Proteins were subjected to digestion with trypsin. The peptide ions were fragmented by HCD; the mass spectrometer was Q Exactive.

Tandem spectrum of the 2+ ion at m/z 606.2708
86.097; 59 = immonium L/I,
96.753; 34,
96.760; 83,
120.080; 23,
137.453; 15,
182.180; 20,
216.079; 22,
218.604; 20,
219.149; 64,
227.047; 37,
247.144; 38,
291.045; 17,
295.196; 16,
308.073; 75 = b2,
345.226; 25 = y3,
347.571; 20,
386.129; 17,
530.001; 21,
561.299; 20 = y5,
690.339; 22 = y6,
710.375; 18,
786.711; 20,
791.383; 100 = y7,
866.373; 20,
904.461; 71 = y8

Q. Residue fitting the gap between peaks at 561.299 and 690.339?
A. Difference 129.040, in line with glutamate (E) (residue mass 129.043).

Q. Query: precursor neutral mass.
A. The value is 1210.527 Da, the product of (m/z − 1.00728) and 2.

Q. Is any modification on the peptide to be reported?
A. Yes, modified as follows: carbamidomethylation on C1 and oxidation on M2.

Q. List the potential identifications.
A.
1. C(cam)M(ox)ITESEGIR (98%)

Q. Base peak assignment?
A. The signal at m/z 791.383 corresponds to y7, namely the last 7 residues (TESEGIR), charge 1+.

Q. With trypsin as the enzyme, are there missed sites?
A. Zero missed sites.